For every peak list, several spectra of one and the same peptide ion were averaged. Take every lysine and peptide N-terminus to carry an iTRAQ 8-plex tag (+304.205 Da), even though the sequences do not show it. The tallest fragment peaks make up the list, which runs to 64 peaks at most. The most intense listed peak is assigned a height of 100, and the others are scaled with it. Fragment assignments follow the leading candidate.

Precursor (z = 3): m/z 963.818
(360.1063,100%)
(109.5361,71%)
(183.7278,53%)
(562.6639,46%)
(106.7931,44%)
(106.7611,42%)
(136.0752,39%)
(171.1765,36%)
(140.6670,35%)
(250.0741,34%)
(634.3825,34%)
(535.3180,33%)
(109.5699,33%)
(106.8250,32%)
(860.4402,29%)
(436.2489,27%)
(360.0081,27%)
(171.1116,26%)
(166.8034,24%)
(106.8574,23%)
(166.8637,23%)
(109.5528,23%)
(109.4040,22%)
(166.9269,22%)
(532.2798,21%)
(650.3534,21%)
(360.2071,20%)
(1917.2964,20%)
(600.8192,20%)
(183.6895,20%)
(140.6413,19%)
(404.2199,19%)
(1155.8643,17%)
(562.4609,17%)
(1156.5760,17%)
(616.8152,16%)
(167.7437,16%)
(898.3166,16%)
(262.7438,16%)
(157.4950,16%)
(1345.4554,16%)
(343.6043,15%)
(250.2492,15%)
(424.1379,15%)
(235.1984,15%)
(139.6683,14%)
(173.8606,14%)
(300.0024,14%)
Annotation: 136.0752: immonium Y, 404.2199: y3, 436.2489: b1, 532.2798: y4, 535.3180: b2, 634.3825: b3, 1156.5760: y10-CH4SO
Candidates, best first:
- MVVSTYQAASGAGAAAM[Oxidation]EELVQQTR	60%
- other	40%

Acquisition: Sampled organism(s): Arabidopsis thaliana. Precursor fragmentation: HCD.